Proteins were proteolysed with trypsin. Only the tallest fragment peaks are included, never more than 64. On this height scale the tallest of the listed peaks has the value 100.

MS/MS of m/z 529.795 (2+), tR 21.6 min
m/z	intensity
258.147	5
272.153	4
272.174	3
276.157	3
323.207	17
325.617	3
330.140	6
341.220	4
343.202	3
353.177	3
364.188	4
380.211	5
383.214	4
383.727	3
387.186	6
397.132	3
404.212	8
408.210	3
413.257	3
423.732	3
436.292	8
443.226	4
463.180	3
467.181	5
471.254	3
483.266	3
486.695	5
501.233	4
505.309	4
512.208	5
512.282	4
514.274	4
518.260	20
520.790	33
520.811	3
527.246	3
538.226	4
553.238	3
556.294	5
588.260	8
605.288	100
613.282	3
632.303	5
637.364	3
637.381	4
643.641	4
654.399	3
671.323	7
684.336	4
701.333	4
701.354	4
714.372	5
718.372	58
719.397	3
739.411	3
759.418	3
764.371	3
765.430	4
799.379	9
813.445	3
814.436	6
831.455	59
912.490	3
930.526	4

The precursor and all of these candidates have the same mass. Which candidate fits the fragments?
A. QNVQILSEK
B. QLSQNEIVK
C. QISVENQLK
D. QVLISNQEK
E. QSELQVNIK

D, peptide QVLISNQEK.

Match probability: 99%
Peak identities: 258.147 y2-H2O; 276.157 y2; 323.207 b3-H2O; 330.140 SNQ internal; 341.220 b3; 387.186 y3-NH3; 404.212 y3; 436.292 b4-H2O; 443.226 ISNQ internal; 501.233 y4-NH3; 518.260 y4; 520.790 prec-H2O^2; 588.260 y5-NH3; 605.288 y5; 637.364 b6-H2O; 701.354 y6-NH3; 718.372 y6; 765.430 b7-H2O; 813.445 y7-H2O; 814.436 y7-NH3; 831.455 y7; 912.490 b8; 930.526 y8